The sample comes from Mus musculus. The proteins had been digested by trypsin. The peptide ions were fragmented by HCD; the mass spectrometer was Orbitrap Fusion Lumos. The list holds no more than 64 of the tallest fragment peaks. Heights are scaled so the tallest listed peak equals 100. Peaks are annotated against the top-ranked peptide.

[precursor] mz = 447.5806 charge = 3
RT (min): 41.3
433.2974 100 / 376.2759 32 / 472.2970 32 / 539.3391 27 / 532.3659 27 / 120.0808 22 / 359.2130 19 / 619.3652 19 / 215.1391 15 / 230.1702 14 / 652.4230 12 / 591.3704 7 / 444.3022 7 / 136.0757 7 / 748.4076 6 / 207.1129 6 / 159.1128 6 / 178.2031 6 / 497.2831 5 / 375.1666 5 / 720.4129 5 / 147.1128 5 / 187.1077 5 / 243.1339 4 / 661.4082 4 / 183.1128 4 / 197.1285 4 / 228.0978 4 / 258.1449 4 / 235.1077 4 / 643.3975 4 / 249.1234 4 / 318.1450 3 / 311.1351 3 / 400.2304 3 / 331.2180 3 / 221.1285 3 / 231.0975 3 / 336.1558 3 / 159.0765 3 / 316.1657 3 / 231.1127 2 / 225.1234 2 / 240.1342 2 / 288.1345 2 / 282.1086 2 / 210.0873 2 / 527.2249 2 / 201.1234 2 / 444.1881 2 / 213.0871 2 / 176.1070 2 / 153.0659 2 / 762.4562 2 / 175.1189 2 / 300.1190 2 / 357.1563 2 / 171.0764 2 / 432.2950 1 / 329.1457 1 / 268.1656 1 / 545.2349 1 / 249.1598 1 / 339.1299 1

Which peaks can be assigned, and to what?
376.28 -> y1, 433.30 -> y2, 532.37 -> y3, 661.41 -> y4, 762.46 -> y5, 187.11 -> b2, 643.40 -> y4-H2O, 316.17 -> b3-H2O, 159.11 -> a2, 159.08 -> int TG, 207.11 -> int SF-CO, 213.09 -> int TE-H2O, 221.13 -> int FT-CO, 231.10 -> int TE, 231.11 -> int FT-H2O, 235.11 -> int SF, 249.12 -> int FT, 318.15 -> int SFT-H2O, 336.16 -> int SFT, 120.08 -> imm. F, 230.17 -> whole tag

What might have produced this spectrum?
1. VSFTGSTEVGK(tmt) (99%)

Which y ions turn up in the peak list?
y1, y2, y3, y4 and y5.